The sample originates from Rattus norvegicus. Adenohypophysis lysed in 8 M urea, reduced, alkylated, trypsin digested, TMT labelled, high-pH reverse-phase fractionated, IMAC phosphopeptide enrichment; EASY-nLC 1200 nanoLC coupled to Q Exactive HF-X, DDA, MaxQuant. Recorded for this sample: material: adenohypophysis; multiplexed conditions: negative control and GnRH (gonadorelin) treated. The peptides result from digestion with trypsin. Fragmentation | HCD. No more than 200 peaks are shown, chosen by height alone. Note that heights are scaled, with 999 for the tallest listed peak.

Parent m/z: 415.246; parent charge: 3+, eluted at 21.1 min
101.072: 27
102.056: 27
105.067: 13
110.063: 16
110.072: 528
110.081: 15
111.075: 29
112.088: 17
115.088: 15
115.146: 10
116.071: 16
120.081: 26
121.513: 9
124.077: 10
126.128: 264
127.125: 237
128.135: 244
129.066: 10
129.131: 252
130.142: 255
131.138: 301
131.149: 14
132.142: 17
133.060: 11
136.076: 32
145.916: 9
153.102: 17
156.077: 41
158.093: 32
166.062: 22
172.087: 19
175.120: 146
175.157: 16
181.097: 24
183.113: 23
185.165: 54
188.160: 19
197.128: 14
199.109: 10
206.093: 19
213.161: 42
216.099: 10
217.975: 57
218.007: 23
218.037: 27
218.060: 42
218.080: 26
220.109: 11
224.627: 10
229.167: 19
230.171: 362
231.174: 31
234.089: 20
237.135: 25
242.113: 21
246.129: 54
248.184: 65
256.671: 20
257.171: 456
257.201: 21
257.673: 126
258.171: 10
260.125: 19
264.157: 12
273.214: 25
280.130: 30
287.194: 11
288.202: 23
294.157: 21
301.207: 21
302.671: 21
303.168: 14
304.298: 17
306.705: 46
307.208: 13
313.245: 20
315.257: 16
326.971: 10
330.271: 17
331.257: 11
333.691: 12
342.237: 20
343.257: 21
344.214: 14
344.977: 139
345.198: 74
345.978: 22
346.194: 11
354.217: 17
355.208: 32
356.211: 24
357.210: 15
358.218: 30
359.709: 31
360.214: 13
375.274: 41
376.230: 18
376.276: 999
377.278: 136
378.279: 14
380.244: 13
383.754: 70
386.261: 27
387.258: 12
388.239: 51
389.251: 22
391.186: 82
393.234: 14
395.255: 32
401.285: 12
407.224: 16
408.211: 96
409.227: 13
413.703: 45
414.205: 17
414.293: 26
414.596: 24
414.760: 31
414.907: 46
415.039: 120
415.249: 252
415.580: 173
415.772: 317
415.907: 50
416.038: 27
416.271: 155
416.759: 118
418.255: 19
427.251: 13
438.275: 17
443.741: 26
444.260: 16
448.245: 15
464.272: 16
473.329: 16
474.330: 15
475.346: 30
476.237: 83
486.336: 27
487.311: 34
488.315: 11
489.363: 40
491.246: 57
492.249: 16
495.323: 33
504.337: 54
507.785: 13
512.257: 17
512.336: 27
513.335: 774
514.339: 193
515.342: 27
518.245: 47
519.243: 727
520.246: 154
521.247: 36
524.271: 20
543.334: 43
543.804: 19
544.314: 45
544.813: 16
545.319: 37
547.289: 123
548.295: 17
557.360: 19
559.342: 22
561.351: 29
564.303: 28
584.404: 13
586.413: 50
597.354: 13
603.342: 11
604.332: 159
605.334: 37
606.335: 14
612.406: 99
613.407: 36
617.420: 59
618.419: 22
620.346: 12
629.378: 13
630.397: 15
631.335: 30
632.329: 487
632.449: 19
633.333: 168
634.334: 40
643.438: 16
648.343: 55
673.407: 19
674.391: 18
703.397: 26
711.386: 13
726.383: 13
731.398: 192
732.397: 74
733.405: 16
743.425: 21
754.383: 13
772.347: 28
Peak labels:
376.28 → y1 +K(+229.16)
513.34 → y2 +H
257.17 → y2²⁺
612.41 → y3 +V
306.71 → y3²⁺
345.20 → b1 +(+229.16)-D
632.33 → b4 +VMG
731.40 → b5 +V
495.32 → y2-H2O
604.33 → a4
415.25 → precursor³⁺
237.14 → int(VH)
294.16 → int(GVH)
110.07 → immonium H
230.17 → tag ion
126.13 → tag reporter
127.13 → tag reporter
128.14 → tag reporter
129.13 → tag reporter
130.14 → tag reporter
131.14 → tag reporter
131.15 → tag reporter
111.08 → immonium H M+1
132.14 → tag reporter M+1
231.17 → tag ion M+1
257.67 → y2²⁺ M+1
307.21 → y3²⁺ M+1
377.28 → y1 M+1
378.28 → y1 M+2
415.58 → precursor³⁺ M+1
514.34 → y2 M+1
515.34 → y2 M+2
605.33 → a4 M+1
606.34 → a4 M+2
613.41 → y3 M+1
633.33 → b4 M+1
634.33 → b4 M+2
732.40 → b5 M+1
733.41 → b5 M+2
Match: (+229.16)-DVMGVHK(+229.16)
Conf.: 0.75
Neutral mass: 1242.716 Da